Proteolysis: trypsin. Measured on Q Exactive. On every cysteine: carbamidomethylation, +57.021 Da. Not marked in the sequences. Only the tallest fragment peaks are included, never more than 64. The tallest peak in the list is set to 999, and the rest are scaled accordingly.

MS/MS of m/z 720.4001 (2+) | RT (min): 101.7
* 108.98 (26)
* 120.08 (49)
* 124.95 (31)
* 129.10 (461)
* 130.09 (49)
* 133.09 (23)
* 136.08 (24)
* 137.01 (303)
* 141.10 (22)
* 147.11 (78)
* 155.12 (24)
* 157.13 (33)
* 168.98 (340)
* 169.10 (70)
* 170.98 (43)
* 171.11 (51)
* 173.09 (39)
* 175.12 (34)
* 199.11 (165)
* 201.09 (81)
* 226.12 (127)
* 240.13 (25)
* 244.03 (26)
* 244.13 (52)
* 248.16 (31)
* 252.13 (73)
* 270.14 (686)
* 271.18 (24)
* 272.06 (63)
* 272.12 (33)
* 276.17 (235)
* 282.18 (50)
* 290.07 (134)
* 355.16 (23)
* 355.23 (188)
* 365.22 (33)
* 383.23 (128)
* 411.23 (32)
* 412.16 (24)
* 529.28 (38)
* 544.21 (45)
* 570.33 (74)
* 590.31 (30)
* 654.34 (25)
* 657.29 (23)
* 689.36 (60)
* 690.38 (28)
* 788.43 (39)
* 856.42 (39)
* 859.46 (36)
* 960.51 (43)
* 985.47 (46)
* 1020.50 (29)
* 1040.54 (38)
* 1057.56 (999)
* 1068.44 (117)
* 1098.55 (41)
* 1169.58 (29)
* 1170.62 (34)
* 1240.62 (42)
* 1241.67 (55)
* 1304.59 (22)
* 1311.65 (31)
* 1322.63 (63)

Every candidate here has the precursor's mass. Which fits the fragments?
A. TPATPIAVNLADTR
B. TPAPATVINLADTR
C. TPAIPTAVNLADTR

C - TPAIPTAVNLADTR.

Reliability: 0.90
Annotation:
internal-PA-CO: 141.10
internal-PA: 169.10
a2: 171.11
internal-TA: 173.09
y1: 175.12
b2: 199.11
b3-H2O: 252.13
b3: 270.14
y2: 276.17
internal-PAI: 282.18
a4: 355.23
b4-H2O: 365.22
b4: 383.23
y10 2+: 529.28
y7: 788.43
y8: 859.46
y9: 960.51
y10-NH3: 1040.54
y10: 1057.56